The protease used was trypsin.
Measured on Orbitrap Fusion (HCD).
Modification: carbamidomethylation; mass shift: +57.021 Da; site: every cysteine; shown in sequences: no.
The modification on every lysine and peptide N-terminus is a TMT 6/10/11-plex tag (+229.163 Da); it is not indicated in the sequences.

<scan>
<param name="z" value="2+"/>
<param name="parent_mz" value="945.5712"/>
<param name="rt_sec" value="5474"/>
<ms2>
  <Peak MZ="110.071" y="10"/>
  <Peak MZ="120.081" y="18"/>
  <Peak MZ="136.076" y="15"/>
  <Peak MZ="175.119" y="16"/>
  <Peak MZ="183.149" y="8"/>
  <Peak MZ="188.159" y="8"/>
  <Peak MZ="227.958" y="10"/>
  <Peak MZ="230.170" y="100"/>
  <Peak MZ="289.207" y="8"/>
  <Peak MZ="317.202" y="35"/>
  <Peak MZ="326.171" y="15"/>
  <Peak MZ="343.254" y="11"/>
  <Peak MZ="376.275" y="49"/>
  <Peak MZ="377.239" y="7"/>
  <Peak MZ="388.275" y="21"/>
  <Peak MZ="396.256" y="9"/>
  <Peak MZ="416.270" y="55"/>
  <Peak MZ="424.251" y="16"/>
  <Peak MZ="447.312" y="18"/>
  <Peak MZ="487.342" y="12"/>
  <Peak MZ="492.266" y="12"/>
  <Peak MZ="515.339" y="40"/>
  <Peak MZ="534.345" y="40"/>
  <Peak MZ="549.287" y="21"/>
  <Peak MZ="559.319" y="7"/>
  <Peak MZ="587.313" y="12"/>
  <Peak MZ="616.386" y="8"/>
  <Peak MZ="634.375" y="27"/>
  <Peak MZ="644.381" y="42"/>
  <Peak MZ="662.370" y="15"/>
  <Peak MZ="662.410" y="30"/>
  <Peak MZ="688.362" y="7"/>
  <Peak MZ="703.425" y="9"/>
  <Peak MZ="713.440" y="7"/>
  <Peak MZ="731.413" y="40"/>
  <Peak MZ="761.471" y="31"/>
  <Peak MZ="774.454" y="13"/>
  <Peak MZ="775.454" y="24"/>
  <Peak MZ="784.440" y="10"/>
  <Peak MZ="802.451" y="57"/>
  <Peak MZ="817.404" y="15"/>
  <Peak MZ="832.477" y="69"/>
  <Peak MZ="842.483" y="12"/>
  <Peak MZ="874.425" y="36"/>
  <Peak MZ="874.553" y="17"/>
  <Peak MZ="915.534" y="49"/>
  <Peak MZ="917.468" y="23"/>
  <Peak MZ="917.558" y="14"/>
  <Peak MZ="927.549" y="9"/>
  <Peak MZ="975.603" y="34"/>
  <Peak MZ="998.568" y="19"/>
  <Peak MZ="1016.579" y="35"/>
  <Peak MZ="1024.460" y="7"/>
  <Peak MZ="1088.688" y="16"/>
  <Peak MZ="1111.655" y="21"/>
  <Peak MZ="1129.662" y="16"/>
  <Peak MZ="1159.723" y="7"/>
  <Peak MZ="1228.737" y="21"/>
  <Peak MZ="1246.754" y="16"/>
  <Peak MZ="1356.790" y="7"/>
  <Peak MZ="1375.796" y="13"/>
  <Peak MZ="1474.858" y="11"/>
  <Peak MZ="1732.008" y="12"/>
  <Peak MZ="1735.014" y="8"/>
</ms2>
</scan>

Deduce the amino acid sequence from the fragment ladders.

Precursor m/z = 945.5712, charge = 2+, neutral mass = 1889.128 Da.

y series, reading in from the C-terminus, initial value water plus a proton (19.018):
y1 376.275: +357.257 = K(+229.16)
y2 447.312: +71.037 = A
y3 534.345: +87.033 = S
y5 761.471: +227.126 = possibly A + R, or L/I + N, or Q + V
y6 874.553: +113.082 = L/I
y7 975.603: +101.050 = T
y8 1088.688: +113.085 = L/I
y9 1159.723: +71.035 = A
y10 1246.754: +87.031 = S
y11 1375.796: +129.042 = E
y12 1474.858: +99.062 = V
What remains between the final y ion and the whole peptide (MH+)? 415.28 = possibly S + V, after taking off the terminal +229.16

Here is the b series, read from the N-terminus and starting from a proton (1.007):
b1 317.202: +316.195 = S with the terminal +229.16
b2 416.270: +99.068 = V
b3 515.339: +99.069 = V
b4 644.381: +129.042 = E
b5 731.413: +87.032 = S
b6 802.451: +71.038 = A
b7 915.534: +113.083 = L/I
b8 1016.579: +101.045 = T
b9 1129.662: +113.083 = L/I
b10 1228.737: +99.075 = V
b11 1356.790: +128.053 = Q
Spacing between the final b ion and MH+ minus water: 515.33 = an unresolved gap

Record: peptide SVVESAITLVQSAK, matched; mass 1889.124 Da, calculated. The ladders do not distinguish L from I.

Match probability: 0.99
Annotation:
ion	m/z
cleaved tag	230.170
a1+	289.207
b1+	317.202
y1+	376.275
a2+	388.275
b2+	416.270
y2+	447.312
a3+	487.342
b3+	515.339
y3+	534.345
a4+	616.386
b4+	644.381
b5+	731.413
y5+	761.471
a6+	774.454
b6-H2O+	784.440
b6+	802.451
y6+	874.553
b7+	915.534
y7+	975.603
b8-H2O+	998.568
b8+	1016.579
y8+	1088.688
b9-H2O+	1111.655
b9+	1129.662
y9+	1159.723
b10+	1228.737
y10+	1246.754
b11+	1356.790
y11+	1375.796
y12+	1474.858